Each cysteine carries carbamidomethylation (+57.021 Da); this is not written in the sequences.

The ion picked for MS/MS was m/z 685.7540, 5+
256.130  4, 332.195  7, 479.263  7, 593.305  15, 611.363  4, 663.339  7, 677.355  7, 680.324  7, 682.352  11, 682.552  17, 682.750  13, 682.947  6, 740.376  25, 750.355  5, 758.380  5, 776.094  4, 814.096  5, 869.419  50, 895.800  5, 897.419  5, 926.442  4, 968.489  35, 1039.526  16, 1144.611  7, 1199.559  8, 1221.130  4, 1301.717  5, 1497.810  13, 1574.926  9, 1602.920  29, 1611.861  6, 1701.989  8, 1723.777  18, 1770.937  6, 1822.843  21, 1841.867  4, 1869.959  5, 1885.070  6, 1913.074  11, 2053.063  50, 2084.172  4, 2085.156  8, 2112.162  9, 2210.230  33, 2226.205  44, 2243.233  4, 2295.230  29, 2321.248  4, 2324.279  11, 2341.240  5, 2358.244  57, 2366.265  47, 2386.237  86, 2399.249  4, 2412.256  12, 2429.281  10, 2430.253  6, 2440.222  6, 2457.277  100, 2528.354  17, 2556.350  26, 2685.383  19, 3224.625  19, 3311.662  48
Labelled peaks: none
Best match: no confident match
Precursor neutral mass: 3423.734 Da

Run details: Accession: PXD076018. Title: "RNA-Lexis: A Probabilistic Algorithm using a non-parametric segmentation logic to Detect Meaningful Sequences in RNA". Source species: Homo sapiens. The peptides result from digestion with trypsin. Instrument of acquisition: Orbitrap Exploris 480. Peaks come from MaxQuant's processed lists, in which most multiply charged fragments are given as 1+.